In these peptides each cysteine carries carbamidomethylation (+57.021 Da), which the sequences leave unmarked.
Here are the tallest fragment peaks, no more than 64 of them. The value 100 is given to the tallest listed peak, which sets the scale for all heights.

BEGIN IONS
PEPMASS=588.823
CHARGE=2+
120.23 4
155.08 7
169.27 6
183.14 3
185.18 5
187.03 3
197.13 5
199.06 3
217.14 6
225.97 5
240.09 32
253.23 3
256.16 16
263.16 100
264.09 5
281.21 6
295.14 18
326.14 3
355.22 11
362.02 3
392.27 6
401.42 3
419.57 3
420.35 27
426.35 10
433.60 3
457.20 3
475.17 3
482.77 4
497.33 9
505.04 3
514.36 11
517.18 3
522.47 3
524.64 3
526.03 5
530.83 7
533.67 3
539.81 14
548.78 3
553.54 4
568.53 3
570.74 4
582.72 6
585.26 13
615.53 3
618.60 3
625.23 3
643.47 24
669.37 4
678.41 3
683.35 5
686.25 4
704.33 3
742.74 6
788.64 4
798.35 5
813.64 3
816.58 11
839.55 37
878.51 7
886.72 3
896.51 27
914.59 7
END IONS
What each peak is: b2-H3PO4 at 183.14, b3-H3PO4 at 240.09, a2 at 253.23, b2-H2O at 263.16, b2 at 281.21, y3 at 401.42, y7++ at 420.35, y4-NH3 at 497.33, y4 at 514.36, p-H3PO4++ at 539.81, y5 at 643.47, b7-H3PO4 at 678.41, y7 at 839.55, y8-H2O at 878.51, y8 at 896.51
Peptide: S(+79.97)LGPVELLLR (confidence 0.99)
Formula: C50H90N13O17P
Calculated mass: 1175.6315 Da
Explained intensity: 54%
Bond coverage: 5 of 9
Protein: Serine/threonine-protein kinase N1 (PKN1, Q16512)
Species: Homo sapiens
Measured neutral mass: 1175.631 Da
Residues whose order the peaks leave open: S1-L2, P4-V5, L8-R10

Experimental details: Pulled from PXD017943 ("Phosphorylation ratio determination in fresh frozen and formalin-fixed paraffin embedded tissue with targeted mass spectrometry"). Sample origin: Homo sapiens. The sample: material: formalin-fixed paraffin-embedded brain tissue; clinical group: glioblastoma multiforme. Recorded on Orbitrap Fusion Lumos. MS2 resolution: low (0.5 m/z tolerance).